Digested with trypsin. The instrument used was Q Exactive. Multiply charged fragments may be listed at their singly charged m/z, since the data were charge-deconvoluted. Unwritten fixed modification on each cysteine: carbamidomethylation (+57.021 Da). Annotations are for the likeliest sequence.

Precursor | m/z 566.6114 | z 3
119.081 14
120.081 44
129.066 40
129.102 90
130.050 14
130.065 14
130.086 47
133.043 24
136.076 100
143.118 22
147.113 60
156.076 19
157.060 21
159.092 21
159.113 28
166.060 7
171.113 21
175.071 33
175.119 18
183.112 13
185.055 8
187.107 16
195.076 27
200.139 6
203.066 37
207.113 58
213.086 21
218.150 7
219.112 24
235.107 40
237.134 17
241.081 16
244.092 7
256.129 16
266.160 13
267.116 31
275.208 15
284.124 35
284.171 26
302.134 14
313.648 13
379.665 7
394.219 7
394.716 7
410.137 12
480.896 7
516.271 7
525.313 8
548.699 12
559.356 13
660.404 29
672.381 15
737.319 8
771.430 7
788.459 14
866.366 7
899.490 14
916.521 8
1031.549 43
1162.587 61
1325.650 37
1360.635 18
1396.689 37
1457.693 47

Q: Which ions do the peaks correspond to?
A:
147.11 y1
275.21 y2
559.36 y5
660.40 y6
788.46 y7
916.52 y8
1031.55 y9
1162.59 y10
1325.65 y11
1396.69 y12
203.07 b2
302.13 b3
129.10 y1-H2O
130.09 y1-NH3
771.43 y7-NH3
899.49 y8-NH3
185.06 b2-H2O
284.12 b3-H2O
175.07 a2
143.12 internal-VA-CO
159.11 internal-SV-CO
171.11 internal-VA
187.11 internal-SV
207.11 internal-AY-CO
235.11 internal-AY
244.09 internal-DQ
410.14 internal-YMD
136.08 imm Y

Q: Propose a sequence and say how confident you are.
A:
1. N(deam)SVAYMDQQTGNLKK (prob. 90%)